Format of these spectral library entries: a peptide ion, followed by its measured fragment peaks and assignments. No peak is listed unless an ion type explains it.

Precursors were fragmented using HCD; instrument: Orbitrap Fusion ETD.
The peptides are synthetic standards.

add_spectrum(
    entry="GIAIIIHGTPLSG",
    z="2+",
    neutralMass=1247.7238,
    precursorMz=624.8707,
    moz=np.array([110.07, 143.12, 145.06, 157.13, 163.07, 171.11, 173.13, 183.15, 185.13, 201.12, 211.14, 242.15, 298.18, 327.24, 355.19, 355.23, 373.21, 468.32, 668.34, 781.42, 858.52, 859.51, 876.53, 894.50, 973.59, 1060.61, 1078.63, 1086.66]),
    abundance=np.array([8, 77, 8, 9, 86, 54, 8, 45, 9, 16, 62, 81, 23, 8, 9, 24, 80, 8, 22, 24, 27, 16, 100, 39, 9, 15, 34, 37]),
    ion=["immonium H", "a(2)", "y(2)-H2O", "internal IA-CO", "y(2)", "b(2)", "internal LS-CO", "internal PL-CO", "internal IA", "internal LS", "internal PL", "b(3)", "internal PLS", "a(4)", "y(4)-H2O", "b(4)", "y(4)", "b(5)", "y(7)", "y(8)", "b(9)-H2O", "b(9)-H2O iso1", "b(9)", "y(9)", "b(10)", "y(11)-H2O", "y(11)", "b(11)"]
)
Confidence: 99%

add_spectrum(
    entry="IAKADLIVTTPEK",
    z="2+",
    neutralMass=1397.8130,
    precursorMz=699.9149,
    moz=np.array([129.10, 130.09, 147.11, 157.13, 185.13, 199.11, 200.14, 227.10, 258.14, 276.16, 300.16, 313.22, 315.17, 355.20, 366.25, 373.21, 384.26, 413.24, 428.25, 474.26, 499.29, 575.31, 599.34, 607.85, 612.37, 643.37, 674.37, 690.91, 725.46, 787.46, 824.52, 900.54, 1008.61, 1015.57, 1026.63, 1086.61, 1214.69, 1285.74]),
    abundance=np.array([87, 6, 15, 14, 11, 4, 29, 8, 2, 5, 2, 10, 4, 5, 9, 65, 25, 2, 5, 18, 14, 22, 7, 100, 15, 47, 35, 9, 13, 33, 10, 20, 5, 48, 7, 73, 17, 6]),
    ion=["y(1)-H2O", "y(1)-NH3", "y(1)", "a(2)", "b(2)", "internal TP", "internal AK", "internal PE", "y(2)-H2O", "y(2)", "internal ADL", "b(3)", "internal KAD", "y(3)-H2O", "b(4)-H2O", "y(3)", "b(4)", "internal ADLI", "internal KADL", "y(4)", "b(5)", "y(5)", "y(11)-NH3^2+", "y(11)^2+", "b(6)", "y(12)^2+", "y(6)", "precursor-H2O^2+", "b(7)", "y(7)", "b(8)", "y(8)", "b(10)-H2O", "y(9)", "b(10)", "y(10)", "y(11)", "y(12)"]
)
Confidence: 99%